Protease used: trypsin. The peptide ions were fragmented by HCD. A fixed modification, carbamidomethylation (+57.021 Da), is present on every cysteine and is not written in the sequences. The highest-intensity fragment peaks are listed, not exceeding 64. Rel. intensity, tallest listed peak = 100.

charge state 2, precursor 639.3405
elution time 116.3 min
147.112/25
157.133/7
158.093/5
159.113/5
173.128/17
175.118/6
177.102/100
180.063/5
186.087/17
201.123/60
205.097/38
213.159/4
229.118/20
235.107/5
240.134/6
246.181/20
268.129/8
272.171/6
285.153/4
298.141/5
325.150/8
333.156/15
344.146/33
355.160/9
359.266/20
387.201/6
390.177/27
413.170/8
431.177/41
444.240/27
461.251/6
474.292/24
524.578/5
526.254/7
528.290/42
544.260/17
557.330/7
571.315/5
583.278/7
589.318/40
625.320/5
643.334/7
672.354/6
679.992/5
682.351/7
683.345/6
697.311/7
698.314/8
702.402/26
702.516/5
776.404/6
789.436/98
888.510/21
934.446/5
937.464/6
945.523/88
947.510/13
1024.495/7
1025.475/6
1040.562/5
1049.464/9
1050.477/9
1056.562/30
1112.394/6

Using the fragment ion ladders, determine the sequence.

The precursor, m/z 639.3405 with charge state 2+, has neutral mass 1276.666 Da.

y ladder from the C-terminus, baseline water + proton = 19.018:
y1 147.112: +128.094 = K
y2 246.181: +99.069 = V
y3 359.266: +113.085 = L/I
y4 474.292: +115.026 = D
y5 589.318: +115.026 = D
y6 702.402: +113.084 = L/I
y7 789.436: +87.034 = S
y8 888.510: +99.074 = V
y9 945.523: +57.013 = G
How far from the last y ion to MH+? 332.15 = residues left unassigned

b-ion ladder, read starting at the N-terminus, from a single proton (1.007):
b2 205.097: +204.090 = a gap that may be F + G (this step gives no order)
b3 333.156: +128.059 = Q
b4 390.177: +57.021 = G

Putting the steps together: [gap 204.090]QGVSLDDLVK. This is not a full sequence. Each L may be isoleucine.

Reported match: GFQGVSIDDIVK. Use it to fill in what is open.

Gap 204.090 -> GF (204.090)
Whole peptide: calculated 1276.666 Da, measured 1276.666.

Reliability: secure
Peak annotations:
y1 147.112
y2 246.181
y3 359.266
y4 474.292
y5 589.318
y6 702.402
y7 789.436
y8 888.510
y9 945.523
b2 205.097
b3 333.156
b4 390.177
y10-NH3 1056.562
y10-H2O++ 528.290
a2 177.102
int(QG-CO) 158.093
int(SI-CO) 173.128
int(QG) 186.087
int(SI) 201.123
int(IV) 213.159
int(ID) 229.118
int(QGV) 285.153
int(IDD) 344.146
int(SIDD) 431.177